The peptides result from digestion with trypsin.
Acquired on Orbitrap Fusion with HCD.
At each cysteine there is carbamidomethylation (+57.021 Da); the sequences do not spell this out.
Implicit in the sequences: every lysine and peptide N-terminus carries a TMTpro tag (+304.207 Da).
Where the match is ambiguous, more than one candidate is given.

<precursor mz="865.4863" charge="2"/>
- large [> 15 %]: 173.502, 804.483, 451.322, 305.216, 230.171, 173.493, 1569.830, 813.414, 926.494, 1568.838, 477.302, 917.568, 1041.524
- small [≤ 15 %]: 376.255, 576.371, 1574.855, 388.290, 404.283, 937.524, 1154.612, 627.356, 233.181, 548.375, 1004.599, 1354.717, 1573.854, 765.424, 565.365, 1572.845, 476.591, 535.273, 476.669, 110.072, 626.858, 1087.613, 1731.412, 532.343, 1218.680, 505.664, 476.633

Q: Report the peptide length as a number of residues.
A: A total of 10 residues.

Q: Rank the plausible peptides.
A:
1) ATVLDLSCN(deam)K, probability 0.95

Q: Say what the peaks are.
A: cleaved tag 305.22, b1 376.26, y1 451.32, b2 477.30, a3 548.38, b3 576.37, b5 804.48, y4 813.41, b6 917.57, y5 926.49, b7 1004.60, y6 1041.52, y7 1154.61, y9 1354.72

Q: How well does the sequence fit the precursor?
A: The error is +0.2 ppm relative to the theoretical m/z of 865.4861.

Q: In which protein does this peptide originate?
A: Leucine-rich repeat-containing protein 59 (Lrrc59, Q922Q8), residues 41 to 50.